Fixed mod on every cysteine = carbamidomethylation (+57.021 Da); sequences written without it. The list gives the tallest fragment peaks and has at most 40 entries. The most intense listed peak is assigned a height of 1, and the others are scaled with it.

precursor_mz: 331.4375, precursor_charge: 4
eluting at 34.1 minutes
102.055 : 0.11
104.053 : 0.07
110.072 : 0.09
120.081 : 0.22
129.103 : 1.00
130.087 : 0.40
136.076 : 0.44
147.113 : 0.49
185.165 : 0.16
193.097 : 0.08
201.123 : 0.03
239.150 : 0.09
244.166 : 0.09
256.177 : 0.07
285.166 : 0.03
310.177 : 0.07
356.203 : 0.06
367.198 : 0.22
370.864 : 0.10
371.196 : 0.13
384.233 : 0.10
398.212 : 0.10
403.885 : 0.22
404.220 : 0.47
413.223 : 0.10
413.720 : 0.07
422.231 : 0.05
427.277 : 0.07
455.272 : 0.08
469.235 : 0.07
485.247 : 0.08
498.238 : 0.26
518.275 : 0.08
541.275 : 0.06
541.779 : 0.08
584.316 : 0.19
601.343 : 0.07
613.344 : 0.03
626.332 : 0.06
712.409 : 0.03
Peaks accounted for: {"147.113": "y1 +K", "310.177": "y2 +Y", "367.198": "y3 +G", "498.238": "y4 +M", "626.332": "y5 +K", "370.864": "y9+++", "403.885": "y10+++ +V", "129.103": "y1-H2O", "130.087": "y1-NH3", "185.165": "a2", "256.177": "internal VR", "285.166": "internal RQ", "356.203": "internal RQA", "384.233": "internal VRQ", "455.272": "internal VRQA", "485.247": "internal RQAE", "102.055": "immonium E", "104.053": "immonium M", "136.076": "immonium Y", "371.196": "y9+++ isotope"}
ID: LVRQAEKMGYK, firm, 99%
Modifications: none; Formula: C58H99N17O16S; Organism: Homo sapiens; Precursor neutral mass: 1321.721 Da

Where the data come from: Species of origin: Homo sapiens. Conditions of this sample: method: Q Exactive, LC-MS/MS. Proteins were digested with trypsin. Fragmentation was carried out by HCD.